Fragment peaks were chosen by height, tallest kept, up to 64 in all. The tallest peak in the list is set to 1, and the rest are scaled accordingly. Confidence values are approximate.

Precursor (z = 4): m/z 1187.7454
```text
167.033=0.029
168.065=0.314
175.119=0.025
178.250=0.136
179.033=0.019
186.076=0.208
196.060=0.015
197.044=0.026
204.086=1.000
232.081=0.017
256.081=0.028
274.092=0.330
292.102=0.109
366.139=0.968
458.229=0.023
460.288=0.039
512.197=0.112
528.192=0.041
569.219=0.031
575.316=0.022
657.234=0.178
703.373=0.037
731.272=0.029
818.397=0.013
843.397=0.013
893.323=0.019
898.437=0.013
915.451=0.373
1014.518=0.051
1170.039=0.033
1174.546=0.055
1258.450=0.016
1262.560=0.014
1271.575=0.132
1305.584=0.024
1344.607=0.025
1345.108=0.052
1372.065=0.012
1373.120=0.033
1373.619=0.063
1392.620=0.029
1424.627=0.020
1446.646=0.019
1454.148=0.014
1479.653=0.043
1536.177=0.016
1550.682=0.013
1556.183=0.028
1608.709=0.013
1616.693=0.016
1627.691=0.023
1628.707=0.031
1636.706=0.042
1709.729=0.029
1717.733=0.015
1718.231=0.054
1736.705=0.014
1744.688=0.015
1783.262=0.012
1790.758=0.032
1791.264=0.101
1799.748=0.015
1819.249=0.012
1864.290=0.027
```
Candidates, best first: {"GLTFQQNASSMC(+57.02)VPDQDTAIR, glycosylated (about 2409 Da of glycan, composition uncertain)": "very likely, 90%"}
Neutral mass: 4746.952 Da
Explained peaks: 168.07 -> oxonium HexNAc-2H2O, 175.12 -> y1, 186.08 -> oxonium HexNAc-H2O, 204.09 -> oxonium HexNAc, 274.09 -> oxonium NeuAc-H2O, 292.10 -> oxonium NeuAc, 366.14 -> oxonium HexHexNAc, 458.23 -> y8^2, 460.29 -> y4, 512.20 -> oxonium HexHexNAcFuc, 528.19 -> oxonium Hex2HexNAc, 575.32 -> y5, 657.23 -> oxonium HexHexNAcNeuAc, 703.37 -> y6, 818.40 -> y7, 843.40 -> b8-NH3, 915.45 -> y8, 1014.52 -> y9, 1170.04 -> Y0^2, 1174.55 -> y10, 1271.58 -> Y1^2, 1305.58 -> y11, 1344.61 -> Y1+Fuc^2, 1345.11 -> Y1+Fuc^2 isotope, 1373.12 -> Y2^2, 1373.62 -> Y2^2 isotope, 1392.62 -> y12, 1424.63 -> b13, 1454.15 -> Y3^2, 1479.65 -> y13, 1550.68 -> y14, 1608.71 -> a15, 1636.71 -> b15

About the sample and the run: The sample derives from Homo sapiens. The sample: material: blood plasma IgG; clinical group: healthy control. Digestion enzyme: trypsin. The instrument was Orbitrap Fusion Lumos, and the fragmentation method was HCD.